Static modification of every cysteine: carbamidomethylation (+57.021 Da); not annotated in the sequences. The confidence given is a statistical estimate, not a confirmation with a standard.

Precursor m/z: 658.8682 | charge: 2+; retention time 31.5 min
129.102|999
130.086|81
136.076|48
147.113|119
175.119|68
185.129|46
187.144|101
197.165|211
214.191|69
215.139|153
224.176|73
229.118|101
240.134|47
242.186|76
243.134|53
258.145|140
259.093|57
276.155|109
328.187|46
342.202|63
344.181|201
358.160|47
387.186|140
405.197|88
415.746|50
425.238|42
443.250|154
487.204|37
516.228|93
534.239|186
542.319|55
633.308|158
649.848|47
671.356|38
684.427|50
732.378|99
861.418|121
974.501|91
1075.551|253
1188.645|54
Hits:
1. KITLEVVEEEK (0.99)
Mods: none
Elemental formula: C58H101N13O21
Calculated monoisotopic mass: 1315.7235 Da
Bonds covered: 10 of 10
Observed mass: 1315.722 Da
Stretches of unproven order: none
What each peak is:
m/z 129.102: y1-H2O
m/z 130.086: y1-NH3
m/z 147.113: y1
m/z 187.144: internal IT-CO
m/z 214.191: a2
m/z 215.139: internal IT
m/z 224.176: b2-H2O
m/z 229.118: internal EV
m/z 242.186: b2
m/z 243.134: internal LE
m/z 258.145: y2-H2O
m/z 259.093: internal EE
m/z 276.155: y2
m/z 328.187: internal EVV
m/z 342.202: internal LEV
m/z 344.181: internal TLE
m/z 358.160: internal VEE
m/z 387.186: y3-H2O
m/z 405.197: y3
m/z 443.250: internal TLEV
m/z 487.204: internal VEEE
m/z 516.228: y4-H2O
m/z 534.239: y4
m/z 633.308: y5
m/z 684.427: b6
m/z 732.378: y6
m/z 861.418: y7
m/z 974.501: y8
m/z 1075.551: y9
m/z 1188.645: y10

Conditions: Sample details: run type: standard. Fragment ions were generated by HCD. The peptides are synthetic standards.